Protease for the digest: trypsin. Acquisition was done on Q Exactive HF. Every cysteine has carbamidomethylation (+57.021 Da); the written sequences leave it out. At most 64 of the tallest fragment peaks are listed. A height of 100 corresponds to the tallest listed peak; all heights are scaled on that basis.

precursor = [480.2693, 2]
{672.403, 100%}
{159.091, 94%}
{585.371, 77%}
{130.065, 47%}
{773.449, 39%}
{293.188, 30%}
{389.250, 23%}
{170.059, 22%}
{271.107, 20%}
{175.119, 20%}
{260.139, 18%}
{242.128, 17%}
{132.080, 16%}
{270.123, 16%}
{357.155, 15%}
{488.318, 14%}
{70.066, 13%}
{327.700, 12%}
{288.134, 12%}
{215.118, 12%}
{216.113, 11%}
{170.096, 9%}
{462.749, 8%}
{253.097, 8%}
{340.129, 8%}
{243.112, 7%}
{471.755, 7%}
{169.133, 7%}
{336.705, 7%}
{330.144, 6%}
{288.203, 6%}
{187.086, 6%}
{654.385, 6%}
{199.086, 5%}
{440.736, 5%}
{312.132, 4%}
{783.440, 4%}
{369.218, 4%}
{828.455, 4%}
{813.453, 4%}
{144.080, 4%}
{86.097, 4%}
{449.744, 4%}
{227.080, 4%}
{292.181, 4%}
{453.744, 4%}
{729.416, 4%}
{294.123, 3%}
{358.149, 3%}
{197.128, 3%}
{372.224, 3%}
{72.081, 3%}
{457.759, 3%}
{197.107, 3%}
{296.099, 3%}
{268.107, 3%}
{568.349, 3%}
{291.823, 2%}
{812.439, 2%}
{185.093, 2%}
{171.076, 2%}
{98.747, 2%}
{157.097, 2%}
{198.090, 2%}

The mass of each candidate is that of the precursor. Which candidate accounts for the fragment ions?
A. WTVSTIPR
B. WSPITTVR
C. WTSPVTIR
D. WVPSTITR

WTSPVTIR, listed as C. Count the b and y ions that match: 5 for A, 2 for B, 10 for C and 3 for D.

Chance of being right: 0.99
Ion assignments: y6 672.403, imm(W) 159.091, y5 585.371, y7 773.449, y5²⁺ 293.188, y3 389.250, y1 175.119, a2 260.139, b2-H2O 270.123, b3-H2O 357.155, y4 488.318, imm(P) 70.066, y6-H2O²⁺ 327.700, b2 288.134, prec-NH3²⁺ 471.755, internal PV-CO 169.133, y6²⁺ 336.705, y2 288.203, y6-H2O 654.385, imm(L/I) 86.097, internal PV 197.128, y3-NH3 372.224, imm(V) 72.081, y5-NH3 568.349, internal SP 185.093, internal SP-CO 157.097